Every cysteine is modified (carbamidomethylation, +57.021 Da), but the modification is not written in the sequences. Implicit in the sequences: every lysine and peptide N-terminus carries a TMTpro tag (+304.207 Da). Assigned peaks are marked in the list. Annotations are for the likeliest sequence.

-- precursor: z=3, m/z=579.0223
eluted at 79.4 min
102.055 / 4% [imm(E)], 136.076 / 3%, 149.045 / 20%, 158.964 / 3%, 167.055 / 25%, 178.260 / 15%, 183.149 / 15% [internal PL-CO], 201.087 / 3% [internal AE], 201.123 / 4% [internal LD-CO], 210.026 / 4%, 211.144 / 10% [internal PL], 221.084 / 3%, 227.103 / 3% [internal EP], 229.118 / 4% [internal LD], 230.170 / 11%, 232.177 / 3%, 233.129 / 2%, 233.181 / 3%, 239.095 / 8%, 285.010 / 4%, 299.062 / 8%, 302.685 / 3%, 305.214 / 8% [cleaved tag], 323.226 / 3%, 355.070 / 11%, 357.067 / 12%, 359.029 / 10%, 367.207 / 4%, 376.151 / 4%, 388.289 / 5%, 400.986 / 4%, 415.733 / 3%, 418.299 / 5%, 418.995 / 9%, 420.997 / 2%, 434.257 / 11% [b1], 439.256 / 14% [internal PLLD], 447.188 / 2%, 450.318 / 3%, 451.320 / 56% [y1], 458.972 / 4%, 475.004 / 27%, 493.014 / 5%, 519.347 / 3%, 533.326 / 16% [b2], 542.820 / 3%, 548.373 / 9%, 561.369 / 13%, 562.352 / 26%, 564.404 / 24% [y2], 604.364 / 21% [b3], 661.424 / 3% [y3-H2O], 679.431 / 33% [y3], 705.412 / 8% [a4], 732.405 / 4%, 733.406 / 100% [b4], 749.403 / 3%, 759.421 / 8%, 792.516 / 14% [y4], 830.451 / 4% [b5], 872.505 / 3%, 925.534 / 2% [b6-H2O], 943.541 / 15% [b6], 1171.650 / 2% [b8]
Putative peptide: EVAEPLLDLK [0.99]
Monoisotopic mass: 1734.0424 Da; Backbone bonds with an ion: 9 of 9; From protein: FH1/FH2 domain-containing protein 3 (Fhod3, Q76LL6); Protein positions: 1218-1227; Organism: Mus musculus; Order not shown by the fragments: none

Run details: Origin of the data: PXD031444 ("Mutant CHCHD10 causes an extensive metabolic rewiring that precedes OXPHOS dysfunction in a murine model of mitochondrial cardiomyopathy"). Taxon: Mus musculus. Experimental condition: material: heart. Protein digestion was performed with trypsin. Instrument: Orbitrap Fusion Lumos (fragmentation by HCD).